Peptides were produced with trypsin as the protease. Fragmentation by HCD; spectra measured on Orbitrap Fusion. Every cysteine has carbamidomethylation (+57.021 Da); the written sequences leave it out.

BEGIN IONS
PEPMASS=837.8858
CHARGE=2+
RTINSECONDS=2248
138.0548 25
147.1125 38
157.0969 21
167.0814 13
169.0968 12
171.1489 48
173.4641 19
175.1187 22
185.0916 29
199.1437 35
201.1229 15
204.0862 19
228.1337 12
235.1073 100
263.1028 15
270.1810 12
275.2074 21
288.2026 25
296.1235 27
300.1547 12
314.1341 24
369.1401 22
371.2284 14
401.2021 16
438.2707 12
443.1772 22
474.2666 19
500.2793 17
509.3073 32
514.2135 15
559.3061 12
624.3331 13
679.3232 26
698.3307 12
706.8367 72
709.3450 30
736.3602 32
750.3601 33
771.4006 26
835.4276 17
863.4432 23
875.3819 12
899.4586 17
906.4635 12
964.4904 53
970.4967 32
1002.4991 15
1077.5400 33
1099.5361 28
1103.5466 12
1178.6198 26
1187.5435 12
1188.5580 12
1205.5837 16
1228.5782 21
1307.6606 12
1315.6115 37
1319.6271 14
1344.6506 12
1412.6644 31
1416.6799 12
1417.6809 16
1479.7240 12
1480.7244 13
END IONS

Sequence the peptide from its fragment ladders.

For precursor m/z 837.8858 and charge 2+: neutral mass 1673.757 Da.

Starting from water plus a proton (19.018), the y series reads from the C-terminus:
y1 147.1125: +128.0947 = K
y2 275.2074: +128.0949 = K
y3 438.2707: +163.0633 = Y
y4 509.3073: +71.0366 = A
y5 624.3331: +115.0258 = D
y6 771.4006: +147.0675 = F
y7 899.4586: +128.0580 = Q
y8 970.4967: +71.0381 = A
y9 1099.5361: +129.0394 = E
y10 1228.5782: +129.0421 = E
y11 1315.6115: +87.0333 = S
y12 1412.6644: +97.0529 = P
Step from the final y ion to the whole peptide (MH+): 262.10 = a gap (could be D + F, or M + M, in either order)

Together the steps give <262.10>PSEEAQFDAYKK, with each open stretch written as its mass.

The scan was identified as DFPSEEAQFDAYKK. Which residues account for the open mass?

Gap 262.10 -> DF (262.095)
Whole peptide: calculated 1673.757 Da, measured 1673.757.

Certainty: 99%
Interpreted peaks:
147.1125 y1
235.1073 a2
263.1028 b2
275.2074 y2
296.1235 internal PSE-18
314.1341 internal PSE
438.2707 y3
443.1772 internal PSEE
509.3073 y4
514.2135 internal PSEEA
624.3331 y5
706.8367 y12^2
771.4006 y6
899.4586 y7
970.4967 y8
1099.5361 y9
1228.5782 y10
1315.6115 y11
1412.6644 y12